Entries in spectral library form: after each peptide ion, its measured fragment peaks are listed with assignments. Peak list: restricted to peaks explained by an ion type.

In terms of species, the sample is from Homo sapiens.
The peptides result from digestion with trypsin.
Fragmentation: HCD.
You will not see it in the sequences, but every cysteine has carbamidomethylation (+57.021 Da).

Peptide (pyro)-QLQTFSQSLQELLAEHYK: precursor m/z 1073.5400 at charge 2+
120.081,76.22 "imm F"
129.102,47.53 "y1-H2O"
130.086,24.16 "y1-NH3"
136.076,48.02 "imm Y"
147.113,36.65 "y1"
173.129,19.60 "SL-CO internal"
197.129,31.20 "a2"
201.123,31.74 "SL internal"
242.150,22.08 "LQ internal"
310.176,23.52 "y2"
353.182,64.06 "b3"
436.219,100.00 "b4-H2O"
447.238,38.13 "y3"
454.229,65.77 "b4"
576.276,28.88 "y4"
583.286,51.03 "b5-H2O"
647.313,49.71 "y5"
760.397,33.37 "y6"
873.477,26.78 "y7"
885.417,18.14 "b8-H2O"
1002.530,26.95 "y8"
1113.557,22.95 "y9-NH3"
1130.578,25.90 "y9"
1243.663,28.00 "y10"
1330.699,49.61 "y11"
1545.790,46.63 "y13"
ID confidence: almost certain

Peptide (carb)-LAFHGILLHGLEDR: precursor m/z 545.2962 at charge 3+
120.081,43.90 "imm F"
129.102,30.74 "a1"
143.118,9.75 "GI-CO internal"
157.097,31.74 "b1"
171.112,10.54 "GI internal"
175.119,45.68 "y1"
195.088,16.91 "HG internal"
228.134,29.59 "b2"
284.197,12.04 "GIL internal"
285.134,16.38 "FH internal"
290.142,20.59 "y2"
308.171,16.15 "HGI internal"
363.679,40.26 "y6 2+"
419.186,9.11 "y3"
420.566,32.47 "y11 3+"
421.256,14.76 "HGIL internal"
469.588,12.88 "y12 3+"
493.269,11.11 "y13 3+"
532.271,11.71 "y4"
539.293,15.28 "precursor-H2O 3+"
561.816,26.78 "y10 2+"
569.277,9.92 "b5"
589.293,100.00 "y5"
630.346,32.50 "y11 2+"
682.365,12.90 "b6"
726.352,53.56 "y6"
795.450,14.48 "b7"
839.435,23.85 "y7"
952.521,18.81 "y8"
1122.629,19.90 "y10"
ID confidence: almost certain